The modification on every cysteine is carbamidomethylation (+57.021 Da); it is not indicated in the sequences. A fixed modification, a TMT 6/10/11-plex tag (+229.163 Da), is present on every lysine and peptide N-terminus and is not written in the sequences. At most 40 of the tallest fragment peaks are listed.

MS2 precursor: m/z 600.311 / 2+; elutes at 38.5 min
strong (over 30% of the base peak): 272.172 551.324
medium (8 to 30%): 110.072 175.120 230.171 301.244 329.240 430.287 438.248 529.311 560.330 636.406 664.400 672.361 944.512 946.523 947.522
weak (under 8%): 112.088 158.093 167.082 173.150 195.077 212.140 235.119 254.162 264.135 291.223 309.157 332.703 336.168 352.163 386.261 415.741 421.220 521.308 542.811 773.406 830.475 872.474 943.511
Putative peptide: VTPHPS[Phospho]PR
P(correct): 99%
Runners-up: nothing close
Mods: phosphorylation on S6; Chemical formula: C47[13C]4H84N14[15N]O16P; Theoretical neutral mass: 1198.6063 Da; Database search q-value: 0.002; Taxon: Mus musculus; Measured neutral mass: 1198.607 Da; Stretches of unproven order: P3-H4, P5-S6
Labelled peaks: 551.32 [precursor-H3PO4++], 272.17 [y2], 664.40 [b4], 230.17 [intact tag], 430.29 [b2], 438.25 [y4-H3PO4], 110.07 [H immonium], 329.24 [b1], 175.12 [y1], 672.36 [y6-H3PO4], 301.24 [a1], 636.41 [a4], 112.09 [R-NH3 immonium], 773.41 [y7-H3PO4], 830.48 [b6-H3PO4], 332.70 [b4++], 235.12 [PH internal], 158.09 [y1-NH3], 254.16 [y2-H2O], 336.17 [TPH internal], 415.74 [b6-H3PO4++]

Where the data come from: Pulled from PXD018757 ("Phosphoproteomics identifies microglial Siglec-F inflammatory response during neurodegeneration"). The sample was obtained from Mus musculus. Experimental condition: method: TMT labelled, phosphopeptide enrichment, LC-MS/MS. Digestion of the proteins employed trypsin. Fragmentation type: HCD.